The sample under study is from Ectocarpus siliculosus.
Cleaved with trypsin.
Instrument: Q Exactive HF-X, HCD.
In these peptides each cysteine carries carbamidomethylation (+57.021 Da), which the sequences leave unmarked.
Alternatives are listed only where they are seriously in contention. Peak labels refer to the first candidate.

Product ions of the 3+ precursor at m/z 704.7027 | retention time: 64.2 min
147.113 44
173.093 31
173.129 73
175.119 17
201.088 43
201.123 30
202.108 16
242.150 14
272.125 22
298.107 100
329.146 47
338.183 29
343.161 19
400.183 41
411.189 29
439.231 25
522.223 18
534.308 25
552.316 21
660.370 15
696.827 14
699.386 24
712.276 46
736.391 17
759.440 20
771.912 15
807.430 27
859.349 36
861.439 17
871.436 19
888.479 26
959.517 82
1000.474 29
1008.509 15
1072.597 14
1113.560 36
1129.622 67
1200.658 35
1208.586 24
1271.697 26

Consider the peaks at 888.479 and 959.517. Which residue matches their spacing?
The gap amounts to 71.038; the matching residue is alanine (A) at residue mass 71.037.

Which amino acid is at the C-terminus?
Arginine (R)

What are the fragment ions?
959.517 y8; 1129.622 y10; 329.146 b3; 201.088 b2; 400.183 b4; 1200.658 y11; 173.093 a2; 807.430 y16^2; 888.479 y7; 1271.697 y12; 272.125 internal AAE; 759.440 y6; 343.161 internal AAAE; 736.391 y14^2; 175.119 y1; 660.370 y5; 771.912 y15^2; 242.150 internal AVA; 1072.597 y9

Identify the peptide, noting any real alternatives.
AEQAVAAAEAAGIAEVEEVKR, 0.99

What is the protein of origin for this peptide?
NAD(P)-binding domain-containing protein (Esi_0120_0054, D7FIH3), residues 163 to 183.